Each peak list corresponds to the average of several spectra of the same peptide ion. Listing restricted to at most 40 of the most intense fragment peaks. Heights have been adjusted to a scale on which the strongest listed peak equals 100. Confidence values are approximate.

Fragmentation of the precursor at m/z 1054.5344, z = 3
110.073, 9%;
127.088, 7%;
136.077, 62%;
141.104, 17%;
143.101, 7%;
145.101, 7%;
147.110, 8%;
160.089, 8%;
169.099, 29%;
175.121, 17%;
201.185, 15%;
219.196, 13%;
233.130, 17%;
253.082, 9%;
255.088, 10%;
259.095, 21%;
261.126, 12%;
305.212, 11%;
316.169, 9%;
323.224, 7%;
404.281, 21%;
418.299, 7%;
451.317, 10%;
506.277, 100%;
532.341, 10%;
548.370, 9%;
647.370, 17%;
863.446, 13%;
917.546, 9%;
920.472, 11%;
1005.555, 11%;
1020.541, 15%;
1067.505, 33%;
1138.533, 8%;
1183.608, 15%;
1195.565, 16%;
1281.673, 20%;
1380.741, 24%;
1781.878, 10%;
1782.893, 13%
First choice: (+304.21)-VQN(+0.98)TN(+0.98)GVYVVPAFTGLGAPYWDPYAR - 90%
Modifications: an iTRAQ 8-plex tag on the N-terminus, deamidation on N3 and deamidation on N5; Elemental formula: C141[13C]7H213N34[15N]O42; Explained intensity: 71%; Species: Escherichia coli
Peak labels: 506.277: y4, 136.077: imm(Y), 1067.505: y8, 169.099: PA internal, 1380.741: b10, 404.281: b1, 1281.673: b9, 175.121: y1, 141.104: PA-CO internal, 647.370: b3, 233.130: PY-CO internal, 1195.565: y10, 1782.893: y16 M+1, 863.446: b5, 261.126: PY internal, 920.472: b6, 305.212: intact tag, 532.341: b2, 1781.878: y16, 316.169: PAF internal, 1138.533: y9

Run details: Organism(s): Escherichia coli. Fragmentation was done with HCD.